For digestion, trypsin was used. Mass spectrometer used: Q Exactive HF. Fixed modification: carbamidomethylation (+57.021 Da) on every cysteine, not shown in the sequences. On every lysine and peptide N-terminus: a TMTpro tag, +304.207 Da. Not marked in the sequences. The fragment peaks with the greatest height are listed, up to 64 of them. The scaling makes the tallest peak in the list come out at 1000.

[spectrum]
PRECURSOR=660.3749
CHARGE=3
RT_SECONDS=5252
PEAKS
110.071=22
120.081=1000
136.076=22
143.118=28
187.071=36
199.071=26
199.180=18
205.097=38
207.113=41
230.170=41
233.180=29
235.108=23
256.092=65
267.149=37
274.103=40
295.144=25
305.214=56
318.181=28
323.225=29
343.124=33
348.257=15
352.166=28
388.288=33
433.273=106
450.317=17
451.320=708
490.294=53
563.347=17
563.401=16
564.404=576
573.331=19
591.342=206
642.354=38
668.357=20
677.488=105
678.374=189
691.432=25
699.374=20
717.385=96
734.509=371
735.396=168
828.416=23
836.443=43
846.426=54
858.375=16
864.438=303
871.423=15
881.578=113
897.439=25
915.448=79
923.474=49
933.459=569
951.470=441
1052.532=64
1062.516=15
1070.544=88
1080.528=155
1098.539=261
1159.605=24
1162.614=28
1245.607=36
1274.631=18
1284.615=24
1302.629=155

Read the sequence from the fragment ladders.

Precursor m/z = 660.3749, charge = 3+, neutral mass = 1978.103 Da.

y ladder (C-terminus first), start = water + proton (19.018):
y1 451.320: +432.302 = K(+304.21)
y2 564.404: +113.084 = L/I
y3 677.488: +113.084 = L/I
y4 734.509: +57.021 = G
y5 881.578: +147.069 = F
From the final y ion to the whole peptide (MH+): 1097.53 = residues not identified by this step

b ions in order from the N-terminus, measured from a proton (1.007):
b1 433.273: +432.266 = Q with the terminal +304.21
b2 490.294: +57.021 = G
b3 591.342: +101.048 = T
b4 678.374: +87.032 = S
b5 735.396: +57.022 = G
b6 864.438: +129.042 = E
b7 951.470: +87.032 = S
b8 1098.539: +147.069 = F
b9 1245.607: +147.068 = F
b10 1302.629: +57.022 = G
Final b -> MH+ less water: 658.47 = residues not identified by this step

So the match is QGTSGESFFGLLK, and its mass works out to 1978.102 Da. Note that the steps do not separate L from I.

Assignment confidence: confident, 99%
Identified fragments: 120.081: immonium F, 187.071: internal GE, 205.097: internal FG, 207.113: internal SF-CO, 235.108: internal SF, 256.092: internal SGE-H2O, 267.149: internal FF-CO, 274.103: internal SGE, 295.144: internal FF, 305.214: whole tag, 318.181: internal FGL, 352.166: internal FFG, 433.273: b1, 451.320: y1, 490.294: b2, 563.347: a3, 564.404: y2, 573.331: b3-H2O, 591.342: b3, 677.488: y3, 678.374: b4, 717.385: b5-H2O, 734.509: y4, 735.396: b5, 836.443: a6, 846.426: b6-H2O, 864.438: b6, 881.578: y5, 923.474: a7, 933.459: b7-H2O, 951.470: b7, 1070.544: a8, 1080.528: b8-H2O, 1098.539: b8, 1245.607: b9, 1274.631: a10, 1284.615: b10-H2O, 1302.629: b10